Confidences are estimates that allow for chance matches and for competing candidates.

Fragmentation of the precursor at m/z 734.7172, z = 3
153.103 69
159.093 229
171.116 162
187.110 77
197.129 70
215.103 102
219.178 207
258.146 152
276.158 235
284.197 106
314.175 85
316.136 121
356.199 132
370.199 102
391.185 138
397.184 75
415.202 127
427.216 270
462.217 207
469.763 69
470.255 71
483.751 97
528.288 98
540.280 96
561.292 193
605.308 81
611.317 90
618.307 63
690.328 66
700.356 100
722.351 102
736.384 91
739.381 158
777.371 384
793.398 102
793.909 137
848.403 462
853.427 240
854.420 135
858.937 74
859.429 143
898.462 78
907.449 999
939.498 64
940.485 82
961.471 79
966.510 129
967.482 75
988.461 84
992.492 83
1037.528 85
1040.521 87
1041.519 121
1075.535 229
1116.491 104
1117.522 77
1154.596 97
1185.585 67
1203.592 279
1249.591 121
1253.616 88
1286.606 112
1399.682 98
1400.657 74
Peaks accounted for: y8+ = 848.403, y7+ = 777.371, y12+ = 1203.592, y2+ = 276.158, y10+ = 1075.535, y4+ = 462.217, y5+ = 561.292, b2+ = 171.116, y2-H2O+ = 258.146, y3+ = 391.185, y15-NH3++ = 793.909, internal PMSV = 415.202, internal PMS = 316.136, b3+ = 284.197, y15-H2O++ = 793.398, internal PMSVL = 528.288, y9+ = 961.471, b2-H2O+ = 153.103, y12-H2O+ = 1185.585, y6+ = 690.328
Potential peptides:
- LGIPMSVLM(+57.02)GANIASEVADEK | 20%
- (+57.02)-LGIPMSVLMGANIASEVADEK | 20%
- LGIPM(+57.02)SVLMGANIASEVADEK | 15%
- something unlisted | 45%

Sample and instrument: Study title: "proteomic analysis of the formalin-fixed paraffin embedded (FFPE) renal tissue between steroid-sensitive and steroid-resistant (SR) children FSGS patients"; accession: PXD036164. The sample originates from Homo sapiens. Sample details: material: kidney biopsy, formalin-fixed paraffin-embedded; clinical group: focal segmental glomerulosclerosis (children). Proteins were subjected to digestion with trypsin. Mass spectrometer: Q Exactive HF. Fragmentation method: HCD.